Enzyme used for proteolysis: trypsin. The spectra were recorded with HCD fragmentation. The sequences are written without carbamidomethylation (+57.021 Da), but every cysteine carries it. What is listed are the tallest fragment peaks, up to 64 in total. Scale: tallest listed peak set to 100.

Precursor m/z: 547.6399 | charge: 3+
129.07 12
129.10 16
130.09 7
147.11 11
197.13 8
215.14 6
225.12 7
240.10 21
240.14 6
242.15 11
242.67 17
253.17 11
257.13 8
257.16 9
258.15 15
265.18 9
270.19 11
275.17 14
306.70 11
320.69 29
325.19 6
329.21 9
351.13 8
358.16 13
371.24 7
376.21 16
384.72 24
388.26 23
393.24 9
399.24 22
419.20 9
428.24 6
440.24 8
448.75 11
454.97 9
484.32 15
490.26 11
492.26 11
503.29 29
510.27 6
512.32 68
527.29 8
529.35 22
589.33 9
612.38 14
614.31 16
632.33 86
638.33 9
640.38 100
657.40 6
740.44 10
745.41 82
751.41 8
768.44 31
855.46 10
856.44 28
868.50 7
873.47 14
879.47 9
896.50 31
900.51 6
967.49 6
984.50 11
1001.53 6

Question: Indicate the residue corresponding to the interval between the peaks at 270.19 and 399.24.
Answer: A residue mass of 129.04, that of glutamate (E), matches the observed gap of 129.05.

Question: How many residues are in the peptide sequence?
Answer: Its length is 13 residues.

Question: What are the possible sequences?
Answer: IRELQQQIEDLQK
Chance of being right: 0.99

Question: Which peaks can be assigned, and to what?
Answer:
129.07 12 unassigned
129.10 16 y1-18
130.09 7 y1-17
147.11 11 y1
197.13 8 unassigned
215.14 6 unassigned
225.12 7 unassigned
240.10 21 unassigned
240.14 6 unassigned
242.15 11 internal-LQ
242.67 17 unassigned
253.17 11 b2-17
257.13 8 internal-QQ
257.16 9 y2-18
258.15 15 y2-17
265.18 9 unassigned
270.19 11 b2
275.17 14 y2
306.70 11 unassigned
320.69 29 b5(2+)
325.19 6 unassigned
329.21 9 unassigned
351.13 8 unassigned
358.16 13 internal-IED
371.24 7 a3
376.21 16 b6-17(2+)
384.72 24 b6(2+)
388.26 23 y3
393.24 9 unassigned
399.24 22 b3
419.20 9 unassigned
428.24 6 y7-18(2+)
440.24 8 b7-17(2+)
448.75 11 b7(2+)
454.97 9 unassigned
484.32 15 a4
490.26 11 unassigned
492.26 11 y8-18(2+)
503.29 29 y4
510.27 6 unassigned
512.32 68 b4
527.29 8 internal-RELQ
529.35 22 unassigned
589.33 9 unassigned
612.38 14 a5
614.31 16 y5-18
632.33 86 y5
638.33 9 unassigned
640.38 100 b5
657.40 6 unassigned
740.44 10 a6
745.41 82 y6
751.41 8 b6-17
768.44 31 b6
855.46 10 y7-18
856.44 28 y7-17
868.50 7 a7
873.47 14 y7
879.47 9 b7-17
896.50 31 b7
900.51 6 unassigned
967.49 6 unassigned
984.50 11 y8-17
1001.53 6 y8

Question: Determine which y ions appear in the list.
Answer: y1, y2, y3, y4, y5, y6, y7 and y8.

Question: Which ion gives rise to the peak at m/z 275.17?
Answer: That's y2 at m/z 275.17, in other words the last 2 residues (QK), charge 1+.

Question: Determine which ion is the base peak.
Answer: Ion: b5. m/z: 640.38. Corresponds to the first 5 residues (IRELQ), charge 1+.

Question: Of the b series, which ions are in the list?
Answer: b2, b3, b4, b5, b6 and b7.